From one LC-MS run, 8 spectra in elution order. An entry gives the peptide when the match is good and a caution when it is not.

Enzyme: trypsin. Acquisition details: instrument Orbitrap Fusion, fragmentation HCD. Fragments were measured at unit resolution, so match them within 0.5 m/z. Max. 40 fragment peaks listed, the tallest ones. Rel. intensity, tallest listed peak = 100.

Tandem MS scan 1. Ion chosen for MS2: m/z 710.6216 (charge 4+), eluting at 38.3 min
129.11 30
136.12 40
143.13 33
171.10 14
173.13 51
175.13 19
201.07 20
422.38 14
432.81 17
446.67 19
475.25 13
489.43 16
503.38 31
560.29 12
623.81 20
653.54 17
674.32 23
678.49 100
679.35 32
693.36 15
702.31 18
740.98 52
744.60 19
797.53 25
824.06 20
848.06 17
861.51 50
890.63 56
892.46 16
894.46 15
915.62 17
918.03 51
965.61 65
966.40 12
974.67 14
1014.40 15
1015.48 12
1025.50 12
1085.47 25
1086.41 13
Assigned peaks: 175.13: y1 | 674.32: y5 | 740.98: y12²⁺ | 797.53: y13²⁺ | 861.51: y14²⁺ | 918.03: y15²⁺ | 974.67: y16²⁺ | 890.63: y22³⁺ | 171.10: b2 | 892.46: b8 | 446.67: b8²⁺ | 503.38: b9²⁺ | 560.29: b10²⁺ | 623.81: b11²⁺ | 965.61: y16-H2O²⁺ | 143.13: a2
Proposed sequence: GIDALREHLLQLPEREHASQHSFR (confidence 90%)
Error: -2.3 ppm

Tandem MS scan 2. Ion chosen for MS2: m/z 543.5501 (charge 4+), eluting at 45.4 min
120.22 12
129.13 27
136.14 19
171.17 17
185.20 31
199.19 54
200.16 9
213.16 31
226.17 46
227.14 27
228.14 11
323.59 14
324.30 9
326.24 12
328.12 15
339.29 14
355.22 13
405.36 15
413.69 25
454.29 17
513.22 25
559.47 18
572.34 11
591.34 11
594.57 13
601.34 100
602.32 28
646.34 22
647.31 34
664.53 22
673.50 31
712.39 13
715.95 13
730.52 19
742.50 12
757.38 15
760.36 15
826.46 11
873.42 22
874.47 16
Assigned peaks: 601.34: y5 | 826.46: y7 | 413.69: y7²⁺ | 355.22: b3 | 454.29: b4 | 591.34: b5 | 673.50: b12²⁺ | 712.39: y6-NH3 | 664.53: b12-H2O²⁺ | 199.19: a2 | 572.34: y10²⁺ or b10²⁺ | 602.32: y5 M+1
Proposed sequence: IIQVHVKIPDDSPQPKLDE (confidence 90%)
Error: +3.6 ppm

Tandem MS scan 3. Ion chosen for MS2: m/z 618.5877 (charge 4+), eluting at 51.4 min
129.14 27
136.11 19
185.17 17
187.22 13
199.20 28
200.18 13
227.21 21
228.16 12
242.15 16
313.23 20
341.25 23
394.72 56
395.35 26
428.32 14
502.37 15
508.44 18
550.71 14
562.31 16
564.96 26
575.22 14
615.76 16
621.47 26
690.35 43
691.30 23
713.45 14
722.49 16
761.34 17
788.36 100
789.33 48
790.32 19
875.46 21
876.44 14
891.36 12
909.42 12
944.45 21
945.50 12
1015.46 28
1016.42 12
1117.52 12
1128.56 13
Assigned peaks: 562.31: y5 | 691.30: y6 | 788.36: y7 | 394.72: y7²⁺ | 944.45: y9 | 1015.46: y10 | 508.44: y10²⁺ | 1128.56: y11 | 564.96: y11²⁺ | 621.47: y12²⁺ | 690.35: b6 | 761.34: b7 | 875.46: b8 | 502.37: b9²⁺ | 1117.52: b10 | 615.76: b11²⁺ | 129.14: y1-H2O | 891.36: y17²⁺ or b17²⁺ | 789.33: y7 M+1 | 876.44: b8 M+1 | 945.50: y9 M+1 | 1016.42: y10 M+1
Proposed sequence: GDFRITANQNLIIAGVPESEKAK (confidence 99%)
Error: +1.5 ppm

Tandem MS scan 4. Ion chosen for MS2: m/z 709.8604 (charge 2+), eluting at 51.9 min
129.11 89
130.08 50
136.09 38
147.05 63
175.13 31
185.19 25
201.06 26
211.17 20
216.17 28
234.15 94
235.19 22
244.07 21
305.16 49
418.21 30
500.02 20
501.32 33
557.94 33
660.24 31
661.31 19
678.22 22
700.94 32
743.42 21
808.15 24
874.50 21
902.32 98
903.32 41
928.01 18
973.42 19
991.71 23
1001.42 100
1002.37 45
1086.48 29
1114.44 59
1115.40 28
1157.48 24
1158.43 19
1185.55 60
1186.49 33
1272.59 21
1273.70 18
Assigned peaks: 147.05: y1 | 660.24: y6 | 874.50: b8 | 973.42: b9 | 1272.59: b12 | 129.11: y1-H2O | 244.07: y2-NH3 | 700.94: p-H2O²⁺ | 1273.70: b12 M+1
Proposed sequence: KLVESDSDVNANK (confidence 80%) / something unlisted (confidence 20%)

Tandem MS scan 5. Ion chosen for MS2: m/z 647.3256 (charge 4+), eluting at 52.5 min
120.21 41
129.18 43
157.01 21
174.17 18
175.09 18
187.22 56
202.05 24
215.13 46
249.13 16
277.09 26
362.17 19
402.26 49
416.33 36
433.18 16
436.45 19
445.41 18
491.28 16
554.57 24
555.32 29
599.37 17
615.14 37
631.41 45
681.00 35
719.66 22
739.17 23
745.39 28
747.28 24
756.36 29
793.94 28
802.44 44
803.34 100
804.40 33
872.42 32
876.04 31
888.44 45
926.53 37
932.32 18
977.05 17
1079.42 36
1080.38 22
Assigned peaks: 416.33: y3 | 872.42: y7 | 631.41: y10²⁺ | 681.00: y11²⁺ | 745.39: y12²⁺ | 802.44: y13²⁺ | 876.04: y14²⁺ | 926.53: y15²⁺ | 977.05: y16²⁺ | 202.05: b2 | 129.18: y1-H2O | 1079.42: b10-H2O | 174.17: a2 | 120.21: Imm-F | 1080.38: b10-H2O M+1
Proposed sequence: NSTAM[Oxidation]LTTFNEVNM[Oxidation]KPIMDLRK (confidence 50%) / NSTAM[Oxidation]LTTFNEVNMKPIM[Oxidation]DLRK (confidence 40%)
Localization is not certain.

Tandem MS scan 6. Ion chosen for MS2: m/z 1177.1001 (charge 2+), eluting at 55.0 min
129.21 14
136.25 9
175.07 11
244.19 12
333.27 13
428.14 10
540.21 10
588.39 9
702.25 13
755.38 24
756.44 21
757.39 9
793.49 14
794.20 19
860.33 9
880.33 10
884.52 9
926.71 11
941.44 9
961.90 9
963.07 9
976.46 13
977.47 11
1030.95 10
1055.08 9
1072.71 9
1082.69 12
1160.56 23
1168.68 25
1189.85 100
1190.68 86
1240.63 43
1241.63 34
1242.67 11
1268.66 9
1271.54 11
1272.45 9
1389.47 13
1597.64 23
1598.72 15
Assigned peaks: 333.27: y3 | 588.39: y6 | 756.44: y8 | 1082.69: y12 | 540.21: b6 | 941.44: b10 | 1271.54: b14 | 1597.64: b18 | 757.39: y8 M+1 | 1272.45: b14 M+1 | 1598.72: b18 M+1
Proposed sequence: GGGRPDMAQAGGTDAAALPAALASVK (confidence 90%)
Error: +0.0 ppm

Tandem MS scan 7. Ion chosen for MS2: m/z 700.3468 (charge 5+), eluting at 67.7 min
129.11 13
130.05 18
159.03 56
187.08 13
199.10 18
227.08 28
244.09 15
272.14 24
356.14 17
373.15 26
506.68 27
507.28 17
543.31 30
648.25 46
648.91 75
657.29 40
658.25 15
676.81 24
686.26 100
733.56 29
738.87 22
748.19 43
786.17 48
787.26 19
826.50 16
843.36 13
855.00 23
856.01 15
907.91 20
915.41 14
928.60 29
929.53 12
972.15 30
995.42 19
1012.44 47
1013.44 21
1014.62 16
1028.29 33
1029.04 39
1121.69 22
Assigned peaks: 272.14: y2 | 373.15: y3 | 187.08: y3²⁺ | 244.09: y4²⁺ | 543.31: y5 | 657.29: y6 | 915.41: y8 | 1012.44: y9 | 506.68: y9²⁺ | 826.50: b14²⁺ | 907.91: b15²⁺ | 972.15: b16²⁺ | 648.25: b16³⁺ | 1028.29: b17²⁺ | 686.26: b17³⁺ | 1121.69: b18²⁺ | 748.19: b18³⁺ | 356.14: y3-NH3 | 995.42: y9-NH3 | 786.17: y7 or b19³⁺ | 159.03: Imm-W | 658.25: y6 M+1 | 1013.44: y9 M+1
Proposed sequence: HSEYNPSSTERLHLYQIWIMPEENGITPR (confidence 90%)
Error: +4.1 ppm

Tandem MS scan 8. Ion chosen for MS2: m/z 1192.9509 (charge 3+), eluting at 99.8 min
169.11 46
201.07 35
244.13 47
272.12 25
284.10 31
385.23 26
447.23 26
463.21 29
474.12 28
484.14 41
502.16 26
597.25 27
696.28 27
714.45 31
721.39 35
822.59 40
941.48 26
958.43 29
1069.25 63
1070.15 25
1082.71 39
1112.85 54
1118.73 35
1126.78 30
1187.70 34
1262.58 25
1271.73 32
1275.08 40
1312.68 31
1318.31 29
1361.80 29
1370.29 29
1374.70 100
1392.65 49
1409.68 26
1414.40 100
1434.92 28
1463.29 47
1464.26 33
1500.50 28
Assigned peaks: 244.13: y4²⁺ | 721.39: y6 | 822.59: y7 | 1082.71: y9 | 1262.58: y22²⁺ | 201.07: b2 | 385.23: b4 | 1312.68: b12 | 941.48: b17²⁺
Proposed sequence: SLIAGHMTEIMQLLNLDLADDSLMETPHRIAK (confidence 90%)
Error: +4.4 ppm